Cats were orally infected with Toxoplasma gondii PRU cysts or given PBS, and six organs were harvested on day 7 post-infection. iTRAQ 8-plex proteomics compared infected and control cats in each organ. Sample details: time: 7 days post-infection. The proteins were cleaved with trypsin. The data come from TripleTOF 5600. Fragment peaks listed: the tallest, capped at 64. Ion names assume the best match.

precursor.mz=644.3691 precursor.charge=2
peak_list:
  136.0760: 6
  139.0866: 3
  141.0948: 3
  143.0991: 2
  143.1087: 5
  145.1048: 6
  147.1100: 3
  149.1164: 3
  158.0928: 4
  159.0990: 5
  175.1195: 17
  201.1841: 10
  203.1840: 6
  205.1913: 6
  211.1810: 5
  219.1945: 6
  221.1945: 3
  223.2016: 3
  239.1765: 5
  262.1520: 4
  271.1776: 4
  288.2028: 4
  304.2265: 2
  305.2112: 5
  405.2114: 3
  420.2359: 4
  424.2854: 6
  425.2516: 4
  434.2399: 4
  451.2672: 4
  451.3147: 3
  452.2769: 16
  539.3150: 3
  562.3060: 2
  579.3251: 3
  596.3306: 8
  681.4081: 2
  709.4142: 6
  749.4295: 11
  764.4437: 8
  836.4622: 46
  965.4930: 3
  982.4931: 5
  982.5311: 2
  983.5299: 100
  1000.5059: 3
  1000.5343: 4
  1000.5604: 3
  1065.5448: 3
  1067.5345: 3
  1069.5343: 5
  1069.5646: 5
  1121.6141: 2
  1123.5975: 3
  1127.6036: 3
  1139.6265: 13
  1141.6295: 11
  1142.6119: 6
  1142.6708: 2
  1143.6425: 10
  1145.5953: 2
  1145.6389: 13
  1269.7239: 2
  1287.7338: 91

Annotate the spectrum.
175.1195 is y1; 288.2028 is y2; 451.2672 is y3; 579.3251 is y4; 749.4295 is y6; 836.4622 is y7; 452.2769 is b1; 539.3150 is b2; 596.3306 is b3; 709.4142 is b4; 1000.5343 is b6; 158.0928 is y1-NH3; 271.1776 is y2-NH3; 434.2399 is y3-NH3; 562.3060 is y4-NH3; 982.5311 is b6-H2O; 983.5299 is b6-NH3; 424.2854 is a1; 1287.7338 is parent; 405.2114 is int. LQY; 136.0760 is Y immonium; 305.2112 is whole tag

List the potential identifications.
(+304.21)-FSGLQYLR
Conf.: 99%
Alternative assignments: none

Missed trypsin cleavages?
None.

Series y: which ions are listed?
y1, y2, y3, y4, y6 and y7.

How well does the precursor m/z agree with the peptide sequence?
Theoretical m/z = 644.3718, thus error = -4.1 ppm.

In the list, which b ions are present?
b1, b2, b3, b4 and b6.